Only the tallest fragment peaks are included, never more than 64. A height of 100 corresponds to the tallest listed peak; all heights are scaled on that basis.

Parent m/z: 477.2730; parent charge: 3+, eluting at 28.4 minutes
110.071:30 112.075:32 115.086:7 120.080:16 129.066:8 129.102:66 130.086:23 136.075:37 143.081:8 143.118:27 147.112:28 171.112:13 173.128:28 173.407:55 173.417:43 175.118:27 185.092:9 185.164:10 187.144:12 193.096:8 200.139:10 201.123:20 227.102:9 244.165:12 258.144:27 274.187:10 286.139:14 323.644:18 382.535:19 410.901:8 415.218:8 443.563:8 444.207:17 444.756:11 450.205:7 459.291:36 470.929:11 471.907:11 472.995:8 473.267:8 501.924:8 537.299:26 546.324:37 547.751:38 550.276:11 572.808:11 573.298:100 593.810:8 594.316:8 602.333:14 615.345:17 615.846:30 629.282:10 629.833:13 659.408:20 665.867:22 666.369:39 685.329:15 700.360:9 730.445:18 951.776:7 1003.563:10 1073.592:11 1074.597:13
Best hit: VTK[+27.9949]AGGSAALSPSKK (90%)
Cleavages seen: 10 of 14
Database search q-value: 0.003
Observed mass: 1428.797 Da
Order not fixed by the main ion series: A4-G5, S7-A8, P12-K14
Assignments: 147.112 -> y1; 459.291 -> y4; 546.324 -> y5; 659.408 -> y6; 730.445 -> y7; 444.756 -> y9^2; 473.267 -> y10^2; 1073.592 -> y12; 537.299 -> y12^2; 615.345 -> y13^2; 665.867 -> y14^2; 201.123 -> b2; 700.360 -> b8; 129.102 -> y1-18; 130.086 -> y1-17; 173.128 -> a2; 1074.597 -> y12 iso1

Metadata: Material from Homo sapiens was analysed. The peptides result from digestion with trypsin. Instrument: Orbitrap Fusion; fragmentation: HCD.